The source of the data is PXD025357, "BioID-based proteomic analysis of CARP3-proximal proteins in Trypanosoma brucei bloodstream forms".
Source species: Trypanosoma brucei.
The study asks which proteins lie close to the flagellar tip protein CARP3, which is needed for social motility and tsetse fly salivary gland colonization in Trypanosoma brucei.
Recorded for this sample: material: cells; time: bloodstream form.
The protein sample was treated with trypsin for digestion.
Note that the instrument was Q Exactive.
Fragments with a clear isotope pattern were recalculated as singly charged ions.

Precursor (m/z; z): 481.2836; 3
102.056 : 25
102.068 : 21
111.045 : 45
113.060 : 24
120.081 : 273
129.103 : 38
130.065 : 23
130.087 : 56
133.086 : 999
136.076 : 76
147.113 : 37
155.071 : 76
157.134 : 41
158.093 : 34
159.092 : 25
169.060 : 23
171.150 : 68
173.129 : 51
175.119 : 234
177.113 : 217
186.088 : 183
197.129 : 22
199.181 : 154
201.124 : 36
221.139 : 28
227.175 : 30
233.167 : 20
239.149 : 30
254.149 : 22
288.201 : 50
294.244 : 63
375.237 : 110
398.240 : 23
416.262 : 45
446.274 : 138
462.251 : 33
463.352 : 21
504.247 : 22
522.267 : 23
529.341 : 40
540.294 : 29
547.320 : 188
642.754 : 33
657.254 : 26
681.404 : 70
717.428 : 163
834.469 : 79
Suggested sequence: ANIEAILSTLQIR (99%)
Mods: none; Formula: C63H112N18O20; Monoisotopic mass: 1440.8300 Da; Error: -0.7 ppm; Share of listed intensity explained: 19%; Source protein: Uncharacterized protein (Tb10.6k15.2670, Q38AH6); Residues whose order the peaks leave open: A1-N2, I3-L7, S8-L10
Fragment matches:
175.12: y1
186.09: b2
717.43: y6
288.20: y2
416.26: y3
158.09: a2
102.06: immonium E
169.06: b2-NH3